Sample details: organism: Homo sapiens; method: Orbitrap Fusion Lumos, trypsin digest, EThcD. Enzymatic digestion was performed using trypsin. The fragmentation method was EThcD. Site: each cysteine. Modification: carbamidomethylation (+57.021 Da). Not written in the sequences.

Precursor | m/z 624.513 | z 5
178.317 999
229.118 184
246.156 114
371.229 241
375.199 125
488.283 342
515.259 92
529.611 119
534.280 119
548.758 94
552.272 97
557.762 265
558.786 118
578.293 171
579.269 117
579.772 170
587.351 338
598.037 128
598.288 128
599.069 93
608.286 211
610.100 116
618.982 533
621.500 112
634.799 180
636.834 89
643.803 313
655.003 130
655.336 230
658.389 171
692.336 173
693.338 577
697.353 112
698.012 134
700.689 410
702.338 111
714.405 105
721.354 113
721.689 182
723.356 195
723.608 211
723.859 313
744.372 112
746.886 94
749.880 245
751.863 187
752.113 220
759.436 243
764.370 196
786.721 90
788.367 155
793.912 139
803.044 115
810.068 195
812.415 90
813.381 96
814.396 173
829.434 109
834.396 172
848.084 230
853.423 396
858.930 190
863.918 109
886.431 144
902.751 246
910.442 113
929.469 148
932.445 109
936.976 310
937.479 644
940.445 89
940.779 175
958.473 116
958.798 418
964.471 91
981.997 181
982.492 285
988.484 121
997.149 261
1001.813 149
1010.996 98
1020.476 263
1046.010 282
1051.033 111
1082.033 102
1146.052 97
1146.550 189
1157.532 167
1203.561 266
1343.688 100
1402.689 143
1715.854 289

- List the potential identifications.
  - VEAFNNAQEHFVSHVHVGAAEDHYLAVK (90%)

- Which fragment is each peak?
  - 558.786: y10^2
- 636.834: y12^2
- 853.423: y23^3
- 714.405: z6
- 829.434: z7
- 958.473: z8
- 515.259: z9^2
- 697.353: z13^2
- 746.886: z14^2
- 858.930: z16^2
- 700.689: z19^3
- 810.068: z22^3
- 848.084: z23^3
- 958.798: z26^3
- 1001.813: z27^3
- 229.118: b2
- 578.293: c5
- 692.336: c6
- 1020.476: c9
- 1157.532: c10
- 579.269: c10^2
- 702.338: c12^2
- 863.918: c15^2
- 932.445: c16^2
- 1046.010: c19^2
- 721.354: c20^3
- 1146.052: c21^2
- 764.370: c21^3
- 1203.561: c22^2
- 902.751: c24^3
- 997.149: c27^3
- 1715.854: y16-17
- 964.471: b17-18^2
- 721.689: c20^3 M+1
- 1146.550: c21^2 M+1

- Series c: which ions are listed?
  c5, c6, c9, c10, c12, c15, c16, c19, c20, c21, c22, c24 and c27.

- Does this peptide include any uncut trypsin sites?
  Zero missed sites.